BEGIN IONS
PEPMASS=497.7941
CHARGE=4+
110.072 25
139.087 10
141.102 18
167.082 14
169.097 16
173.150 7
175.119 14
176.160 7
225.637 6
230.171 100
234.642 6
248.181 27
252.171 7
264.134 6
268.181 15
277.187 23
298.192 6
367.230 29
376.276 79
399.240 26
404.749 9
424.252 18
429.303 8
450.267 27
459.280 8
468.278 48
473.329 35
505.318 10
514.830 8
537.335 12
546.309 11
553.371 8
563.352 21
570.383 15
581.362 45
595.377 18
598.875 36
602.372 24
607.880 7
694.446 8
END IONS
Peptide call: (+229.16)-HTIIPAK(+229.16)S(+79.97)PEK(+229.16) (0.99)
Intensity explained: 64%; Cleavages seen: 7 of 10; Species: Homo sapiens; Observed mass: 1987.147 Da
Fragment annotation:
110.072 → imm(H)
141.102 → int. PA-CO
169.097 → int. PA
225.637 → b2-H2O++
230.171 → intact tag
234.642 → b2++
367.230 → b1
376.276 → y1
429.303 → int. AK(+229.16)
450.267 → b2-H2O
468.278 → b2
505.318 → y2
514.830 → y5-H3PO4++
553.371 → a3
563.352 → b3-H2O
581.362 → b3
598.875 → y7-H3PO4++
602.372 → y3
694.446 → b4

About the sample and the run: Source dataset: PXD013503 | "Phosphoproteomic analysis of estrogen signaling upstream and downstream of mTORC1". Organism: Homo sapiens. Sample details: strain: MCF-7; material: cells; mixed conditions: estrogen; estrogen plus rapamycin. Acquisition instrument: Q Exactive.